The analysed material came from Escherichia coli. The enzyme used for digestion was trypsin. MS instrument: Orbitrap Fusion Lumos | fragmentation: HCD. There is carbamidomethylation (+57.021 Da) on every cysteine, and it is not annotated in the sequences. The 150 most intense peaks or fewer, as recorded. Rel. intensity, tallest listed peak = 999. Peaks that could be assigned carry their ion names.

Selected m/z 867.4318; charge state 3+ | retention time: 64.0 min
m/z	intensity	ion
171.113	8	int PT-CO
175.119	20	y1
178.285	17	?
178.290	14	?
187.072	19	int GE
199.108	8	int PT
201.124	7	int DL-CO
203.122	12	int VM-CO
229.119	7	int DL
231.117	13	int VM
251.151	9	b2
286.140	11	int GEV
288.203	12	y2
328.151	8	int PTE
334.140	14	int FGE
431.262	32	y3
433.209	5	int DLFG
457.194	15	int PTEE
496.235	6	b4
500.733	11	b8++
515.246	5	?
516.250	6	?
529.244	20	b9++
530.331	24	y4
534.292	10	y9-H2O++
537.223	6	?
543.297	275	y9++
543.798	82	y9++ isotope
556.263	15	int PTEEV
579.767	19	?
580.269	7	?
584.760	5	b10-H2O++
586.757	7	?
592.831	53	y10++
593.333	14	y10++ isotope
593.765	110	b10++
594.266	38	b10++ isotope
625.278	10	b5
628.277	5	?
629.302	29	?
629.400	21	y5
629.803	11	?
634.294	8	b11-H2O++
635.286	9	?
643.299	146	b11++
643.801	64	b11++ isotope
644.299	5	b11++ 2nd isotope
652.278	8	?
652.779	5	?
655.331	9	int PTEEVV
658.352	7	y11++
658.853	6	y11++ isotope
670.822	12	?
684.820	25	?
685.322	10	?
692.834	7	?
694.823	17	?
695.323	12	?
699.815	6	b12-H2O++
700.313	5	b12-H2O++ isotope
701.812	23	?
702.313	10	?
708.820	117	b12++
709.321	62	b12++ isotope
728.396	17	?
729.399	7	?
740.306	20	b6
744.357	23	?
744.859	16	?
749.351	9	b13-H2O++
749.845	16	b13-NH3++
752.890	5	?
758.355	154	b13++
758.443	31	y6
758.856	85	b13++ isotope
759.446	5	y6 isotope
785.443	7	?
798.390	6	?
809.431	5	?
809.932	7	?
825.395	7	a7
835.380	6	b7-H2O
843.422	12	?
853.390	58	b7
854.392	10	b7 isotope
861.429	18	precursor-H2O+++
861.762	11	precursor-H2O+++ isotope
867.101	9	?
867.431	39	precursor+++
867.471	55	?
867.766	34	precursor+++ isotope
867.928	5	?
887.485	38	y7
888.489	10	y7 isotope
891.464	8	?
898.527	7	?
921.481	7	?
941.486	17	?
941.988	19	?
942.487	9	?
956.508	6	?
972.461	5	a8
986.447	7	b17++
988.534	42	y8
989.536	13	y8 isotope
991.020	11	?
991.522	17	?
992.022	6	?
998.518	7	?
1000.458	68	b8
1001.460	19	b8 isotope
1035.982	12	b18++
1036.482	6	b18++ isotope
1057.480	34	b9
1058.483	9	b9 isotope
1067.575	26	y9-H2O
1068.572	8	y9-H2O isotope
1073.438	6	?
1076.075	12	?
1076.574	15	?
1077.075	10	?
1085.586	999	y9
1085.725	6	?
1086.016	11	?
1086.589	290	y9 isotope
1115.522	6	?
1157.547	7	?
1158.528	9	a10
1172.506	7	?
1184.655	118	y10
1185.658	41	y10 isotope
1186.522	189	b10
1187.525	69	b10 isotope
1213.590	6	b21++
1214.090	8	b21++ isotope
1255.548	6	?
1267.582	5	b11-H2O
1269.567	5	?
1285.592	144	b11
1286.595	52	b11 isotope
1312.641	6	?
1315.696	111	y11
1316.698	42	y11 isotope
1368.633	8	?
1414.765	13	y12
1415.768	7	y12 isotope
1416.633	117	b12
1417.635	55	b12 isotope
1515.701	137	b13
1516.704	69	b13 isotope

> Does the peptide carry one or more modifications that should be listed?
Yes. Modification(s): methylation on E20.

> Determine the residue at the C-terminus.
Arginine, i.e. R.

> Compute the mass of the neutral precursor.
Result 2599.274 Da; calc: (m/z − 1.00728) × 3.

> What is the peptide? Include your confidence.
LHNMEDLFGEVMVPTEEVVE(me)IR, probability 0.90

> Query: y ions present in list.
y1, y2, y3, y4, y5, y6, y7, y8, y9, y10, y11 and y12.

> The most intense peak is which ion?
The annotation at m/z 1085.586 is y9, which stands for the last 9 residues (PTEEVVEIR), charge 1+.

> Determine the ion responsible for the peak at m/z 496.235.
The peak at m/z 496.235 comes from b4, that is, the first 4 residues (LHNM), charge 1+.

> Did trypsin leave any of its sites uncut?
Missed sites: 0.